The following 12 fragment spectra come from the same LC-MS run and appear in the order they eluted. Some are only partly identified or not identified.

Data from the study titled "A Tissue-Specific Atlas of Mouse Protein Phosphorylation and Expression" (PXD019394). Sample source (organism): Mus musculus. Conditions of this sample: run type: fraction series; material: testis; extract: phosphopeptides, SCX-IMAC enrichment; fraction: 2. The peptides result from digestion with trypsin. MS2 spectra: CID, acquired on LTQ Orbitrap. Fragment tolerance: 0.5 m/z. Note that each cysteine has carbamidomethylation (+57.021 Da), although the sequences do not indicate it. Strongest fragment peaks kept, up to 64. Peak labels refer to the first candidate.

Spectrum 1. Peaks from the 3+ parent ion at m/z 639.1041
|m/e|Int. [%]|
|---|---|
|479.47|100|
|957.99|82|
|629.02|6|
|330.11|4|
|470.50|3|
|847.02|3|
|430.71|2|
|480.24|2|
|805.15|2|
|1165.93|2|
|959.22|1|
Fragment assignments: no assignments
Possible identities: unassigned

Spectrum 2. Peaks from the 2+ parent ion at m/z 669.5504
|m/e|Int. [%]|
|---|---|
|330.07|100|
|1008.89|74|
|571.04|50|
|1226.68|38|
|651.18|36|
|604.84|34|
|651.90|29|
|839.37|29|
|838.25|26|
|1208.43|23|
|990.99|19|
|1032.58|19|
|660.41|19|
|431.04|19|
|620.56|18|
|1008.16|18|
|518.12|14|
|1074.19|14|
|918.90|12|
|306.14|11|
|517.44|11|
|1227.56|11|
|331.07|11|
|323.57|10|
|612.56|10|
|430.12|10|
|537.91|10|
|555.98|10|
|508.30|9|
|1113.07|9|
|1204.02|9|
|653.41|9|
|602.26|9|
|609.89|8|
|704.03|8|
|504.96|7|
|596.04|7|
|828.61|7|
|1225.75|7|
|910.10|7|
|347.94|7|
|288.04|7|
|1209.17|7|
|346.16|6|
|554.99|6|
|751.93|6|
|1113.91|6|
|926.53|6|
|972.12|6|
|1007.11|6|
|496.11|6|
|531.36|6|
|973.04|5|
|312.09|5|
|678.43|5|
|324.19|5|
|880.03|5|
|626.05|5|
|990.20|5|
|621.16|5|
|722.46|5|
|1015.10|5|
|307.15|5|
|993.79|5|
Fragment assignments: no assignments
Possible identities: no peptide assigned

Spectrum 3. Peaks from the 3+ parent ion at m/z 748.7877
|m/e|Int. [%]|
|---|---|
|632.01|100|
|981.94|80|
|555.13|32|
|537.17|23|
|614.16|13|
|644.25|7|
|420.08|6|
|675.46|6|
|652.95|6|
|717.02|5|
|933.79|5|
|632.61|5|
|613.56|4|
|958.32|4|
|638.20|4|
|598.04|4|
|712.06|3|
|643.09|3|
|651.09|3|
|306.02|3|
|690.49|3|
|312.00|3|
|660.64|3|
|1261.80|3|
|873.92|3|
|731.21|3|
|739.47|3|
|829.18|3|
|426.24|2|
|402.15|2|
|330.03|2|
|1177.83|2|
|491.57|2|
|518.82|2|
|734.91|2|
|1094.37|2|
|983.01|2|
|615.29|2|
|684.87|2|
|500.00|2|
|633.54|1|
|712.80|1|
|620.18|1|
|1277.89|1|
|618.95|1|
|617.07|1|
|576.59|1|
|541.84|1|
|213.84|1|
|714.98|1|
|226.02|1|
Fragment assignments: no assignments
Possible identities: unknown

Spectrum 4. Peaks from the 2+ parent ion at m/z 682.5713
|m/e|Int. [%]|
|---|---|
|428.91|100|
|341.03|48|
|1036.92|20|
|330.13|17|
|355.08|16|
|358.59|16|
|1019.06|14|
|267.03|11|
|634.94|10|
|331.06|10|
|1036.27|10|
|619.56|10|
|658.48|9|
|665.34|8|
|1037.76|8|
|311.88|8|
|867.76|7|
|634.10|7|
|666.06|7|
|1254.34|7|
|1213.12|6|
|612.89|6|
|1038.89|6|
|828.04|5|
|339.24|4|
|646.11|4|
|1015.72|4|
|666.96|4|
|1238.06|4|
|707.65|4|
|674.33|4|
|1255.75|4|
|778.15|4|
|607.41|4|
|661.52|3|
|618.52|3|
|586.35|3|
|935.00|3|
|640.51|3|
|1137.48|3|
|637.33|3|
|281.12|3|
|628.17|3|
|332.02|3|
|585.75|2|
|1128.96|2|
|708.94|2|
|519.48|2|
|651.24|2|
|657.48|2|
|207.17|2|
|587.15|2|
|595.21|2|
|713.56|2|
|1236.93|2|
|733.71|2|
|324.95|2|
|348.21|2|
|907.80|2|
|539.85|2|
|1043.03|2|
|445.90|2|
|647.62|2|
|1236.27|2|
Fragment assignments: no assignments
Possible identities: unknown

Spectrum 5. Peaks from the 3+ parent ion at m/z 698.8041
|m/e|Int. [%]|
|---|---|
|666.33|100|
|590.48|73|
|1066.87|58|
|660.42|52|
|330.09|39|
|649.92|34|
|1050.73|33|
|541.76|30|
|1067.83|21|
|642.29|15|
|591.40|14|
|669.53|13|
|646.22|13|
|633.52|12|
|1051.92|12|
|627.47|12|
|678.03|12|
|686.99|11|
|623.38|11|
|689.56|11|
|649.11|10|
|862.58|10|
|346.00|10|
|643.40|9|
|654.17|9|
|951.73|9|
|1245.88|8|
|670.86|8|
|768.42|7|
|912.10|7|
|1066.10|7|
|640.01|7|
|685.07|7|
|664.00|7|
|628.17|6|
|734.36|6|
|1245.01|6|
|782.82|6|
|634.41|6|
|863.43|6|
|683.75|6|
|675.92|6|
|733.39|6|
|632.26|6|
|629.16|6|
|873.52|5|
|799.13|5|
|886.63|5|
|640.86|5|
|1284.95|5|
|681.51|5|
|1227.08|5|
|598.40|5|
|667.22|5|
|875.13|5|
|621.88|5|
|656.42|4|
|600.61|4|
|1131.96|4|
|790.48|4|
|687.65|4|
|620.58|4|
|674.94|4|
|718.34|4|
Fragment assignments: no assignments
Possible identities: no peptide assigned

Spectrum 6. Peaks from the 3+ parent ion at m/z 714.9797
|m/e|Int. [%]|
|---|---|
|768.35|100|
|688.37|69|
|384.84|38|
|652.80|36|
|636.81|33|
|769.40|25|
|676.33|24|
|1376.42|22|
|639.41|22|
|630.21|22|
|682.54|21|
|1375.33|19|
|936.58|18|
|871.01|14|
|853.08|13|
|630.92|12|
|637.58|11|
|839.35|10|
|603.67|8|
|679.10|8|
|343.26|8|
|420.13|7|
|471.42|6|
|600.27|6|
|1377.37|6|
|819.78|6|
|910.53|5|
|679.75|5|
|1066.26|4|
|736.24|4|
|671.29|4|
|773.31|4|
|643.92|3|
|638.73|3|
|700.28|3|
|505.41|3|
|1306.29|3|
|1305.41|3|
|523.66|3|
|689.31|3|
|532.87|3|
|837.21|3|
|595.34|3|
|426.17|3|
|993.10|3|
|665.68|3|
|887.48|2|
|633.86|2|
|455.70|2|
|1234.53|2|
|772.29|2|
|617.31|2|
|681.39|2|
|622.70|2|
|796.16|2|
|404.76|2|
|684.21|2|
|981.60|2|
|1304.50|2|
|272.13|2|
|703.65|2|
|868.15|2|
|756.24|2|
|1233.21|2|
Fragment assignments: 272.13 -> y2, 343.26 -> y3, 384.84 -> y7++, 420.13 -> y8++, 455.70 -> y9++, 471.42 -> y4, 532.87 -> b11-H3PO4++, 600.27 -> y5, 603.67 -> b13-H3PO4++, 617.31 -> b12++, 636.81 -> y13++, 639.41 -> b14-H3PO4++, 652.80 -> b13++, 671.29 -> y6, 682.54 -> prec-H3PO4+++, 688.37 -> b14++, 768.35 -> y7, 769.40 -> y7 isotope, 772.29 -> b16++, 773.31 -> b8-H3PO4, 839.35 -> y8, 853.08 -> b8-H2O, 871.01 -> b8, 887.48 -> b19-H3PO4++, 910.53 -> y9, 936.58 -> b19++, 981.60 -> y10, 1304.50 -> b13, 1375.33 -> b14
Possible identities:
1. GPS(ph)PSS(ph)PTPPPAAAPAEQAPR - tentative
2. GPSPSS(ph)PT(ph)PPPAAAPAEQAPR - doubtful
3. GPSPS(ph)S(ph)PTPPPAAAPAEQAPR - doubtful
4. GPS(ph)PS(ph)SPTPPPAAAPAEQAPR - doubtful
The site of the modification is ambiguous.

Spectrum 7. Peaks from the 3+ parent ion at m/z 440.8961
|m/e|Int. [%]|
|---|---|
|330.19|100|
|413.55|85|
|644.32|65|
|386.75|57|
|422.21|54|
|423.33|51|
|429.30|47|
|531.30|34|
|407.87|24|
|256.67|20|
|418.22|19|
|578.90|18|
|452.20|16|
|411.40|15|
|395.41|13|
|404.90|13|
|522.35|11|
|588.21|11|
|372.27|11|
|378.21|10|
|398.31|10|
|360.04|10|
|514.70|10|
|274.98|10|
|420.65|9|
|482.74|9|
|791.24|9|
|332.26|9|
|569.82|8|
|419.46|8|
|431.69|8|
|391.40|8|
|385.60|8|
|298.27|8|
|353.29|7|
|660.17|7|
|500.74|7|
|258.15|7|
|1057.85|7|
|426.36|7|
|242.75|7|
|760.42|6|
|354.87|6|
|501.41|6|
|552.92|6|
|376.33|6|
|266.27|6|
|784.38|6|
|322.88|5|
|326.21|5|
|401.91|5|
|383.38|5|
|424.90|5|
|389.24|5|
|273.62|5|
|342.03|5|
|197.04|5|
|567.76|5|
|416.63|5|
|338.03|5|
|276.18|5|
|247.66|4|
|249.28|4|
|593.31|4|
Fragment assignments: no assignments
Possible identities: not identified

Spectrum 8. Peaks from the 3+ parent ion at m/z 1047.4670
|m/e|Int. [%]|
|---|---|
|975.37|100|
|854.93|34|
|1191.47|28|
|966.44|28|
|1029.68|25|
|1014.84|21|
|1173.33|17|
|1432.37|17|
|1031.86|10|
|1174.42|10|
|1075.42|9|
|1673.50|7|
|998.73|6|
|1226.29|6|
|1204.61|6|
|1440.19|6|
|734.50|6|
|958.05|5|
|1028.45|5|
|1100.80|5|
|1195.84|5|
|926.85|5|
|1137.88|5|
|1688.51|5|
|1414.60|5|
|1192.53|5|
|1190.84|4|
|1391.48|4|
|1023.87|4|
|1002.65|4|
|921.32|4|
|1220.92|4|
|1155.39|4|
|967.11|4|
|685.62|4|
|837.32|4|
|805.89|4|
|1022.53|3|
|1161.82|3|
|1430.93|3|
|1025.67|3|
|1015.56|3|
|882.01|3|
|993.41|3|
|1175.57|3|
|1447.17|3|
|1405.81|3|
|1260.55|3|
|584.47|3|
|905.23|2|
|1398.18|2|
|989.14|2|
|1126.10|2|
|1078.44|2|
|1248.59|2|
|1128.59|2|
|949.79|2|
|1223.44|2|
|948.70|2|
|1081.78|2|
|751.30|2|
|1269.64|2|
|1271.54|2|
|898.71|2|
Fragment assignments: 837.32 -> b18++, 854.93 -> y18++, 905.23 -> y9, 966.44 -> y21-H2O++, 975.37 -> y21++, 1014.84 -> prec-H3PO4+++, 1031.86 -> y22++, 1075.42 -> y23++, 1078.44 -> b11, 1173.33 -> b12-H2O, 1174.42 -> b12-H2O isotope, 1191.47 -> b12, 1192.53 -> b12 isotope, 1226.29 -> y12, 1248.59 -> y27++, 1432.37 -> b15, 1673.50 -> b18
Possible identities:
1. TNLTSQSSATSLPGSPGSPGSPGS(ph)PGS(ph)PGSVPK - leaning
2. TNLTSQSSATSLPGSPGSPGS(ph)PGSPGS(ph)PGSVPK - doubtful
3. TNLTSQSSATSLPGSPGSPGSPGS(ph)PGSPGS(ph)VPK - doubtful
The site of the modification is ambiguous.

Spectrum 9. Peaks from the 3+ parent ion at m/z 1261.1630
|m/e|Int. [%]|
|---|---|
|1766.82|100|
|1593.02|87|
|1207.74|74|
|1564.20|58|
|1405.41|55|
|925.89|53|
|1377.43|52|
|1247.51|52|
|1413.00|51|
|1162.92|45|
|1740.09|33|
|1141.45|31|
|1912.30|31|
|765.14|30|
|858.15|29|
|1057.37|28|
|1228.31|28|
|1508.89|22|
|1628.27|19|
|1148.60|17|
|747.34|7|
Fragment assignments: no assignments
Possible identities: not identified

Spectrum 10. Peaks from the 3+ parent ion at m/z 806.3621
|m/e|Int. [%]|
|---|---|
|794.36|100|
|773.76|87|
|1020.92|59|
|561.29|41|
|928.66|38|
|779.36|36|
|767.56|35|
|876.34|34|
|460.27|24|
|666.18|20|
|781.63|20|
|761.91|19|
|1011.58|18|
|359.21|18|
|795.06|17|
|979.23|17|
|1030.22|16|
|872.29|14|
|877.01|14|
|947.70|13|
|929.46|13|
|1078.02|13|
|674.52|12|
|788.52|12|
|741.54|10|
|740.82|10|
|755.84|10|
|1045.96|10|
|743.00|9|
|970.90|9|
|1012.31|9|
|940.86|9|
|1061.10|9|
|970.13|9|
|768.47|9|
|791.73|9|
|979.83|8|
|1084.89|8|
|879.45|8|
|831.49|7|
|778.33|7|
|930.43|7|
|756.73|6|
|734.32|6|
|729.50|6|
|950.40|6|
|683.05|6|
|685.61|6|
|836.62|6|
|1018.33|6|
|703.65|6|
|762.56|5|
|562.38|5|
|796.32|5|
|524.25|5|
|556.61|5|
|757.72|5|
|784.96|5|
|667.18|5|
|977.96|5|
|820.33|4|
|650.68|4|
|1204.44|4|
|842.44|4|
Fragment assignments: 359.21 -> y3, 460.27 -> y4, 561.29 -> y5, 562.38 -> y5 isotope, 650.68 -> y11++, 674.52 -> y6, 734.32 -> y12++, 741.54 -> b13-H2O++, 773.76 -> prec-H3PO4+++, 779.36 -> b7, 791.73 -> y13++, 836.62 -> b8, 872.29 -> b15++, 876.34 -> y15++, 928.66 -> b16++, 940.86 -> y16++, 950.40 -> b9, 979.23 -> b17++, 1020.92 -> b18-H2O++, 1030.22 -> b18++, 1045.96 -> y18++, 1204.44 -> b11
Possible identities:
1. LVNPLELGNS(ph)SS(ph)QDEITTPSR - tentative
2. LVNPLELGNS(ph)S(ph)SQDEITTPSR - doubtful
3. LVNPLELGNSS(ph)S(ph)QDEITTPSR - doubtful
The site of the modification is ambiguous.

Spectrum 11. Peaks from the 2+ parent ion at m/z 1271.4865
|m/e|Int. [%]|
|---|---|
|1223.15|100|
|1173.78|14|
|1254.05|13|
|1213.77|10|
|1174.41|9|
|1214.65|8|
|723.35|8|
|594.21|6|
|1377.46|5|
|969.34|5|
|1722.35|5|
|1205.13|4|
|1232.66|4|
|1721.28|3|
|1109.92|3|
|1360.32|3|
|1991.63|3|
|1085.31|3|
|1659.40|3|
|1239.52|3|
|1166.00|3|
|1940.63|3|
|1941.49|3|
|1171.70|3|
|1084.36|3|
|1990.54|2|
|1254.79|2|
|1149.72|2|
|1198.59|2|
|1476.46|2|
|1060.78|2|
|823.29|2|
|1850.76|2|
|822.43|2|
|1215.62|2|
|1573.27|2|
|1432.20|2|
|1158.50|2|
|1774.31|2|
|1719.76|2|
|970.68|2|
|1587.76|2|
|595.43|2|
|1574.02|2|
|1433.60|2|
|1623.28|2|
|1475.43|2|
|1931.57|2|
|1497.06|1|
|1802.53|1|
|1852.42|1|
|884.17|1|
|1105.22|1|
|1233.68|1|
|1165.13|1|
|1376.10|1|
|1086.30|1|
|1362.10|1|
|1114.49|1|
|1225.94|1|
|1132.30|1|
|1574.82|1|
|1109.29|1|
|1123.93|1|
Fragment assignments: 594.21 -> y5, 723.35 -> y6, 969.34 -> y8, 1084.36 -> y9, 1213.77 -> y10 or y19-NH3++, 1360.32 -> b11-H3PO4, 1475.43 -> b12-H3PO4, 1850.76 -> b15-H3PO4, 1940.63 -> y15, 1941.49 -> y15 isotope
Possible identities:
1. VQLNFS(ph)DS(ph)DYEDFVESTQMK - leaning
2. VQLNFS(ph)DSDY(ph)EDFVESTQMK - doubtful
3. VQLNFSDS(ph)DY(ph)EDFVESTQMK - doubtful
The site of the modification is ambiguous.

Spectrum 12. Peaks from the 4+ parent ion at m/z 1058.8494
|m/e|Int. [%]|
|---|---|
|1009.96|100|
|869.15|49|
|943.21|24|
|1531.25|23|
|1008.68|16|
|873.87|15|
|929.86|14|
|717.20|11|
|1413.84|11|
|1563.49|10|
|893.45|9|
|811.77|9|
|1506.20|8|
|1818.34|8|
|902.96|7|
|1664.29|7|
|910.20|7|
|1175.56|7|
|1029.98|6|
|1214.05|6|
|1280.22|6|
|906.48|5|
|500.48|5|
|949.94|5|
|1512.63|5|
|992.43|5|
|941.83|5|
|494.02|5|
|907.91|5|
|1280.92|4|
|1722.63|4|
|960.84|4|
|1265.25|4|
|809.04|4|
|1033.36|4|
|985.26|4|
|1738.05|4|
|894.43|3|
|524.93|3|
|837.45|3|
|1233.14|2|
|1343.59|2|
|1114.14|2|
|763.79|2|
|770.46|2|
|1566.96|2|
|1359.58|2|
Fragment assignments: no assignments
Possible identities: not identified